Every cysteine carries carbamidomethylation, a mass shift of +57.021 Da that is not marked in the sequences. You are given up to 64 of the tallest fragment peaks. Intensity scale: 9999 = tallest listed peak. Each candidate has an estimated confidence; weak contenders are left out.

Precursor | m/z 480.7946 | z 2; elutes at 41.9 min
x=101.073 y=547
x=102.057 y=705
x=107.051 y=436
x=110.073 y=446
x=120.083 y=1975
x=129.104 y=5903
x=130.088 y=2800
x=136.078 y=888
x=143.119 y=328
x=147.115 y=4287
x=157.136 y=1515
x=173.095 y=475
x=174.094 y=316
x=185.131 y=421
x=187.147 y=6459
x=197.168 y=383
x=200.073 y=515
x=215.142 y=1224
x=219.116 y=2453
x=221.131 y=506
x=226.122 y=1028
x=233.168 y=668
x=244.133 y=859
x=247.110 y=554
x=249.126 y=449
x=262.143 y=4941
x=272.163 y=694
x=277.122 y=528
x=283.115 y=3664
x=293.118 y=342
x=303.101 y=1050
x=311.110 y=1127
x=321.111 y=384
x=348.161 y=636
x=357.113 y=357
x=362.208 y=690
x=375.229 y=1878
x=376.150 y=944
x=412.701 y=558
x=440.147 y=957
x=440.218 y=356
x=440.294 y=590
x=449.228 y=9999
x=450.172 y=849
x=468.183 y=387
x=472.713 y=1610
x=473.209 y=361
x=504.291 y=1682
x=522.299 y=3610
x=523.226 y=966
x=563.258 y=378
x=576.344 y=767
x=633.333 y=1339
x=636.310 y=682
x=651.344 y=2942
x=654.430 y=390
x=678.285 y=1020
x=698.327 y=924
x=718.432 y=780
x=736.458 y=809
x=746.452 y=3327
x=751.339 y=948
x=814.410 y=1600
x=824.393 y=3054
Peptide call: TIGITLSQK
P(correct): 75%
Runners-up: TIGLTLSQK (prob. 25%)
Peak identities under the best match:
x=101.073 y=547 <imm Q>
x=102.057 y=705 <n/a>
x=107.051 y=436 <n/a>
x=110.073 y=446 <n/a>
x=120.083 y=1975 <n/a>
x=129.104 y=5903 <y_1-H2O>
x=130.088 y=2800 <y_1-NH3>
x=136.078 y=888 <n/a>
x=143.119 y=328 <n/a>
x=147.115 y=4287 <y_1>
x=157.136 y=1515 <n/a>
x=173.095 y=475 <n/a>
x=174.094 y=316 <n/a>
x=185.131 y=421 <n/a>
x=187.147 y=6459 <a_2>
x=197.168 y=383 <n/a>
x=200.073 y=515 <n/a>
x=215.142 y=1224 <b_2>
x=219.116 y=2453 <n/a>
x=221.131 y=506 <n/a>
x=226.122 y=1028 <n/a>
x=233.168 y=668 <n/a>
x=244.133 y=859 <n/a>
x=247.110 y=554 <n/a>
x=249.126 y=449 <n/a>
x=262.143 y=4941 <n/a>
x=272.163 y=694 <b_3>
x=277.122 y=528 <n/a>
x=283.115 y=3664 <n/a>
x=293.118 y=342 <n/a>
x=303.101 y=1050 <n/a>
x=311.110 y=1127 <n/a>
x=321.111 y=384 <n/a>
x=348.161 y=636 <n/a>
x=357.113 y=357 <n/a>
x=362.208 y=690 <y_3>
x=375.229 y=1878 <n/a>
x=376.150 y=944 <n/a>
x=412.701 y=558 <n/a>
x=440.147 y=957 <n/a>
x=440.218 y=356 <n/a>
x=440.294 y=590 <n/a>
x=449.228 y=9999 <n/a>
x=450.172 y=849 <n/a>
x=468.183 y=387 <n/a>
x=472.713 y=1610 <n/a>
x=473.209 y=361 <n/a>
x=504.291 y=1682 <n/a>
x=522.299 y=3610 <n/a>
x=523.226 y=966 <n/a>
x=563.258 y=378 <n/a>
x=576.344 y=767 <y_5>
x=633.333 y=1339 <n/a>
x=636.310 y=682 <n/a>
x=651.344 y=2942 <n/a>
x=654.430 y=390 <n/a>
x=678.285 y=1020 <n/a>
x=698.327 y=924 <n/a>
x=718.432 y=780 <n/a>
x=736.458 y=809 <n/a>
x=746.452 y=3327 <y_7>
x=751.339 y=948 <n/a>
x=814.410 y=1600 <n/a>
x=824.393 y=3054 <n/a>
Likely co-fragmented peptide: M[+15.9949]YEFLDK (2+), giving y_2 = 262.143, b_2 = 311.110, y_3 = 375.229, y_4 = 522.299, y_5 = 651.344, y_6 = 814.410

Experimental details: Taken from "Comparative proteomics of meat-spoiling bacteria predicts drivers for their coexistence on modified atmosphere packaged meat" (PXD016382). Experimental condition: material: bacterial cells; medium: meat simulation medium; time: exponential growth phase. The digest was prepared with trypsin. Peptides were fragmented with HCD and the spectra were recorded on Q Exactive HF-X.